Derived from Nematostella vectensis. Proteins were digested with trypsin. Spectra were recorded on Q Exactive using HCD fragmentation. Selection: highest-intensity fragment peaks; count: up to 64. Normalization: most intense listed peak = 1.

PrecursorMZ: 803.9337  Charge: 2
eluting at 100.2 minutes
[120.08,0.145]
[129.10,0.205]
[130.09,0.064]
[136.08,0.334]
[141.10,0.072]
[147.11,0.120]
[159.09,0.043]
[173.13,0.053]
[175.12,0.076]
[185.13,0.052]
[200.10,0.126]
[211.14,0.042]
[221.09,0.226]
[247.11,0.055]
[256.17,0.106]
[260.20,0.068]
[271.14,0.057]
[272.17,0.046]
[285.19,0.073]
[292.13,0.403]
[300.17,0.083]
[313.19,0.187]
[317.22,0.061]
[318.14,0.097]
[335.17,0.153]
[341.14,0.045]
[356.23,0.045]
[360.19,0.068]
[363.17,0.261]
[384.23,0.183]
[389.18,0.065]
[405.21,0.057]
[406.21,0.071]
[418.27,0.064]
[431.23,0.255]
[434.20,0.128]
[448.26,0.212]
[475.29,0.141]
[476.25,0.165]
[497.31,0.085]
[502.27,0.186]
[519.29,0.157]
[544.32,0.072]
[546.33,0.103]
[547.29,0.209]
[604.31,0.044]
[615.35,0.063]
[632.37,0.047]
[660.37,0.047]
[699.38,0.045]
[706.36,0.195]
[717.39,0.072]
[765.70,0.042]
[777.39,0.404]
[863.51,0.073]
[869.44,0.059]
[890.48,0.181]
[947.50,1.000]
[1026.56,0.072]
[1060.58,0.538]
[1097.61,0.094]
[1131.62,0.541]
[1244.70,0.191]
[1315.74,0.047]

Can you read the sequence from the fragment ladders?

For the precursor at m/z 803.9337 in charge state 2+, the neutral mass is 1605.853 Da.

The y series is read from the C-terminus and starts from water plus a proton (19.018):
y1 147.11: +128.09 = K
y2 260.20: +113.09 = L/I
y3 317.22: +57.02 = G
y4 418.27: +101.05 = T
y5 475.29: +57.02 = G
y6 546.33: +71.04 = A
y7 706.36: +160.03 = C(+57.02)
y8 777.39: +71.03 = A
y9 890.48: +113.09 = L/I
y10 947.50: +57.02 = G
y11 1060.58: +113.08 = L/I
y12 1131.62: +71.04 = A
y13 1244.70: +113.08 = L/I
y14 1315.74: +71.04 = A
Difference between MH+ and the last y ion: 291.12 = a gap, perhaps Q + Y

Here is the b series, read from the N-terminus and starting from a proton (1.007):
b2 221.09: +220.08 = a gap, perhaps G + Y
b3 292.13: +71.04 = A
b4 363.17: +71.04 = A
b5 476.25: +113.08 = L/I
b6 547.29: +71.04 = A
b7 660.37: +113.08 = L/I
b8 717.39: +57.02 = G

The steps fix {220.08}AALALGLAC[+57.0215]AGTGLK, where a mass stands for residues that they leave open. Leu and Ile weigh the same, so both are written L.

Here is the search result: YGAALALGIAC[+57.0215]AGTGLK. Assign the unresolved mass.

YG accounts for the 220.08 gap (calc. 220.085).
The peptide's calculated mass is 1605.855 Da.

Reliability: confident, 99%
Annotation: [(129.10, "y1-H2O"), (130.09, "y1-NH3"), (136.08, "Imm-Y"), (147.11, "y1"), (185.13, "int(AL)"), (200.10, "int(GAA)"), (221.09, "b2"), (256.17, "int(AAL)"), (260.20, "y2"), (292.13, "b3"), (313.19, "int(GAAL)"), (317.22, "y3"), (335.17, "a4"), (363.17, "b4"), (418.27, "y4"), (448.26, "a5"), (475.29, "y5"), (476.25, "b5"), (519.29, "a6"), (546.33, "y6"), (547.29, "b6"), (660.37, "b7"), (699.38, "b8-H2O"), (706.36, "y7"), (717.39, "b8"), (777.39, "y8"), (890.48, "y9"), (947.50, "y10"), (1060.58, "y11"), (1131.62, "y12"), (1244.70, "y13"), (1315.74, "y14")]